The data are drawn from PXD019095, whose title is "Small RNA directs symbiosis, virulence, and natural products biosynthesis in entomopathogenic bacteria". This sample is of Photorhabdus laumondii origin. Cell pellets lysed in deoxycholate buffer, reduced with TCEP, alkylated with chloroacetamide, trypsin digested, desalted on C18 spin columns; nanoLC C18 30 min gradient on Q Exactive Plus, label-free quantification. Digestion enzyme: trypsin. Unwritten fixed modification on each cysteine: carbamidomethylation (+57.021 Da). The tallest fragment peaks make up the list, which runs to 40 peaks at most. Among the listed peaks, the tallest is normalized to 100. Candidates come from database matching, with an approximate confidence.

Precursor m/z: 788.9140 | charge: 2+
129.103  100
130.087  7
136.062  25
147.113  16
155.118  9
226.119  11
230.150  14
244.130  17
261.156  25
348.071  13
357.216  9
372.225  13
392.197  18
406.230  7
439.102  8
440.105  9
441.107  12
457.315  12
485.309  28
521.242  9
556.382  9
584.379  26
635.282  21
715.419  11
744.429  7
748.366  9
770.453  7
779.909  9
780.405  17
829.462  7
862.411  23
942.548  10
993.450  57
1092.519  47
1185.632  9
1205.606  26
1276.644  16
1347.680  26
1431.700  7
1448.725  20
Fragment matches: [(129.10, "y1-H2O"), (130.09, "y1-NH3"), (147.11, "y1"), (230.15, "b2"), (244.13, "y2-NH3"), (261.16, "y2"), (357.22, "int. TAAL"), (372.23, "b4"), (392.20, "y3"), (406.23, "b8-H2O++"), (457.32, "a5"), (485.31, "b5"), (521.24, "y4"), (556.38, "a6"), (584.38, "b6"), (635.28, "y5"), (715.42, "b7"), (748.37, "y6"), (779.91, "parent-H2O++"), (780.41, "parent-NH3++"), (829.46, "b8"), (862.41, "y7"), (942.55, "b9"), (993.45, "y8"), (1092.52, "y9"), (1185.63, "b11"), (1205.61, "y10"), (1276.64, "y11"), (1347.68, "y12"), (1431.70, "y13-NH3"), (1448.73, "y13")]
Possible sequences:
* KTAALVMNINEMNK: 99%
Mods: none
Elemental formula: C66H117N19O21S2
Intensity explained: 86%
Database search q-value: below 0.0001
From protein: UDP-3-O-(3-hydroxymyristoyl)glucosamine N-acyltransferase (lpxD, Q7N8N7)
Stretches of unproven order: none